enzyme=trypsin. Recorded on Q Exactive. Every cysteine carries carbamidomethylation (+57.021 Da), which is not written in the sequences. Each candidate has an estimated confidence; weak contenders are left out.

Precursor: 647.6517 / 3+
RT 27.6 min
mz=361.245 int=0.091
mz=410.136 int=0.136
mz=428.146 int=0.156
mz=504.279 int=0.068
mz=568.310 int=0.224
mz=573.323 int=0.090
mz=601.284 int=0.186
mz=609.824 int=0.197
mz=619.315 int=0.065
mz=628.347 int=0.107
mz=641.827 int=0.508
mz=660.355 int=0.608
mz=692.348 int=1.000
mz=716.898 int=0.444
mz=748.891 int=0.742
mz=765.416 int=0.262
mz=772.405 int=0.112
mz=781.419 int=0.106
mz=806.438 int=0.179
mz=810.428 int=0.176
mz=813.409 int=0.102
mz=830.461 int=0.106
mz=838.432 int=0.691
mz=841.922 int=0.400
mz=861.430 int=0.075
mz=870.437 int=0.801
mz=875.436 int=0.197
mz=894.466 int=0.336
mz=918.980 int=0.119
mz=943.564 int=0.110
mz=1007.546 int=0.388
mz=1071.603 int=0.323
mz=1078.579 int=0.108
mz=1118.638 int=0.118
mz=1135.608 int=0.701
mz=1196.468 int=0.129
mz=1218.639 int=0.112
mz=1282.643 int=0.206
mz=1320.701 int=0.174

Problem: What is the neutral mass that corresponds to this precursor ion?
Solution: 1939.933 Da = 3 × (m/z − 1.00728).

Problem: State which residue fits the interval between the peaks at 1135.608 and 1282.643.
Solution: Gap: 147.035 | Match: methionine (M) with oxidation | Residue mass: 147.035

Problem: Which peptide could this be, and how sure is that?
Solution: SNGGELTM[Oxidation]GAIEKM[Oxidation]ELTK
P(correct): 99%

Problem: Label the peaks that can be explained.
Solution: y3+ (361.245) | b5-NH3+ (428.146) | y8++ (504.279) | y10++ (568.310) | y5-CH4SO+ (573.323) | y11-CH4SO++ (609.824) | y5-H2O+ (619.315) | y11++ (641.827) | y12++ (692.348) | y13++ (748.891) | y6+ (765.416) | y14++ (813.409) | y7-CH4SO+ (830.461) | y16-CH4SO++ (838.432) | y15++ (841.922) | y16-H2O++ (861.430) | y16++ (870.437) | y7+ (894.466) | y8+ (1007.546) | y10-CH4SO+ (1071.603) | y9+ (1078.579) | y10+ (1135.608) | y11-CH4SO+ (1218.639) | y11+ (1282.643)

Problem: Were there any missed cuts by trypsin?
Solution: 1, namely after K13.

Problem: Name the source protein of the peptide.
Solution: Allene oxide synthase, chloroplastic (CYP74A, Q96242), residues 358 to 375; it is shared, with other genes numbering 3.